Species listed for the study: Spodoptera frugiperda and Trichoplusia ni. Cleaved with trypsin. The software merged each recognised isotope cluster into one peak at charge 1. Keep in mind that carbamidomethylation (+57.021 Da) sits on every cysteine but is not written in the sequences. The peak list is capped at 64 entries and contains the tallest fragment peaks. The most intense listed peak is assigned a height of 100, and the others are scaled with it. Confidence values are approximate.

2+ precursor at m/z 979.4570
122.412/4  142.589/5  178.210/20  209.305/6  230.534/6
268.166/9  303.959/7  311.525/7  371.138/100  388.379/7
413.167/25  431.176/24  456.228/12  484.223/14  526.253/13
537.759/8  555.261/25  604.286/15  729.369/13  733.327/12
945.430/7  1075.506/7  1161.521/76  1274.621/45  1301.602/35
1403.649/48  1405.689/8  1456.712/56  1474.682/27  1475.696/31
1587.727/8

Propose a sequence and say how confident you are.
1. (-17.03)-QMQIAELSNQVEHYER	99%

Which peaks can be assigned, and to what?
[(371.138, "b3"), (456.228, "a4"), (484.223, "b4"), (537.759, "y8²⁺"), (555.261, "b5"), (604.286, "y4"), (733.327, "y5"), (1161.521, "y9"), (1274.621, "y10"), (1403.649, "y11"), (1474.682, "y12"), (1475.696, "y12 isotope")]

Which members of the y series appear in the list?
y4, y5, y8, y9, y10, y11 and y12.